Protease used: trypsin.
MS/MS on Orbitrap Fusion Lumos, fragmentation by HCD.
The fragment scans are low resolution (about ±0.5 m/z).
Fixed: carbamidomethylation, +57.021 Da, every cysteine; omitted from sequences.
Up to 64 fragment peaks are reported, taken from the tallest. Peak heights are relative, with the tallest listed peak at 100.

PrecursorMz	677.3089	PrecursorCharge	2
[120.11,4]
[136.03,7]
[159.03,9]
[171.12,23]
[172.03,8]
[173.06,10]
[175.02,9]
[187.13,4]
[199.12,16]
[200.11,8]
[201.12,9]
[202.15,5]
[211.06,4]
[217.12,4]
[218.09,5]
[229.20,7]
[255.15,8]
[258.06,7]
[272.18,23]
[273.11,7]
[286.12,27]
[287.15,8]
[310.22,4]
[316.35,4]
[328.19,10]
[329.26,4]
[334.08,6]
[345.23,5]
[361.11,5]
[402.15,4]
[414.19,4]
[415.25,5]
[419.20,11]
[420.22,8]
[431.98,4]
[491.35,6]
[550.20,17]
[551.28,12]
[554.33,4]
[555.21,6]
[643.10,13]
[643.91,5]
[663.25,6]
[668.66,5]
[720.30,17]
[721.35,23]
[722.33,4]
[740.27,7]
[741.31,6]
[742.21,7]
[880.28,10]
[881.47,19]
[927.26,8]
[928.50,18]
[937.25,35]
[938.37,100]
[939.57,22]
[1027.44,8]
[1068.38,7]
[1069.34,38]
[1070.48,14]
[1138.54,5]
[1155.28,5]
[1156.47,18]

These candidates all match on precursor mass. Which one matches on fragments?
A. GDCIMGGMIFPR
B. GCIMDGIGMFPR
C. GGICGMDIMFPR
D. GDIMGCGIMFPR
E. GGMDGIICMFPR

D. Counting the matched b and y ions gives 7 for A, 7 for B, 5 for C, 12 for D and 7 for E.

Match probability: 99%
Marked peaks: 120.11 -> immonium F; 173.06 -> b2; 175.02 -> y1; 255.15 -> y2-NH3; 258.06 -> a3; 272.18 -> y2; 286.12 -> b3; 402.15 -> y3-NH3; 419.20 -> y3; 550.20 -> y4; 663.25 -> y5; 720.30 -> y6; 880.28 -> y7; 937.25 -> y8; 1068.38 -> y9